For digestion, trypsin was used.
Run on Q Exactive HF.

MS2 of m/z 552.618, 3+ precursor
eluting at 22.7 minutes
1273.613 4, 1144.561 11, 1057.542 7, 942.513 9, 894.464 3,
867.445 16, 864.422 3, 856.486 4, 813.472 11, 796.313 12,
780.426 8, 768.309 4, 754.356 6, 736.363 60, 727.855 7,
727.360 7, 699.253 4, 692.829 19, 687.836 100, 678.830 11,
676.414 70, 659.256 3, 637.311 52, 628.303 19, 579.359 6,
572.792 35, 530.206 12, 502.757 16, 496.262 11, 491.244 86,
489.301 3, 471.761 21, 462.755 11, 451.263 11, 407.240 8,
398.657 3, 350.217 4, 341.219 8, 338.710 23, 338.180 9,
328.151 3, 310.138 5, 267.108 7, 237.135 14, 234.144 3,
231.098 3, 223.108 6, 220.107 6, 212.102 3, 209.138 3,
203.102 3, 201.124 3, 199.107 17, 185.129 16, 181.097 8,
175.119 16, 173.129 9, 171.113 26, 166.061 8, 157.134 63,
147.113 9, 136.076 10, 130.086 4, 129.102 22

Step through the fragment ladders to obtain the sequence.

The precursor at m/z 552.618, charge 3+, has a neutral mass of 1654.832 Da.

For the y series, read from the C-terminus and start from water plus a proton (19.018):
y1 175.119: +156.101 = R
y2 338.180: +163.061 = Y
y3 451.263: +113.083 = L/I
y4 579.359: +128.096 = K
y5 676.414: +97.055 = P
y6 813.472: +137.058 = H
y7 942.513: +129.041 = E
y8 1057.542: +115.029 = D
y9 1144.561: +87.019 = S
y10 1273.613: +129.052 = E
Delta mass, final y ion to intact peptide (MH+): 382.23 = a gap that this step does not resolve

So far the sequence reads [382.23]ESDEHPKLYR, with masses in place of the unread parts. L stands for leucine or isoleucine, which have the same mass.

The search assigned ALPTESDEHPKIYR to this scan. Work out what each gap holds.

382.23: ALPT, 382.222 by calculation
Whole peptide: calculated 1654.831 Da, measured 1654.832.

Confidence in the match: 99%
Ion assignments: 136.08 immonium Y, 157.13 a2, 171.11 internal PT-CO, 175.12 y1, 181.10 internal PT-H2O, 185.13 b2, 199.11 internal PT, 203.10 internal TE-CO, 231.10 internal TE, 267.11 internal EH, 310.14 internal PTE-H2O, 328.15 internal PTE, 338.18 y2, 338.71 y5++, 407.24 y6++, 451.26 y3, 462.76 y7-H2O++, 471.76 y7++, 491.24 y12+++, 530.21 internal PTESD, 572.79 y9++, 579.36 y4, 628.30 y10-H2O++, 637.31 y10++, 676.41 y5, 678.83 y11-H2O++, 687.84 y11++, 727.36 y12-H2O++, 727.86 y12-NH3++, 736.36 y12++, 813.47 y6, 942.51 y7, 1057.54 y8, 1144.56 y9, 1273.61 y10
Another precursor seems to contribute: GGPNYQTGLAK, charge 2, m/z 553.29; its peaks: 147.11 y1, 212.10 b3, 489.30 y5, 780.43 y7, 894.46 y8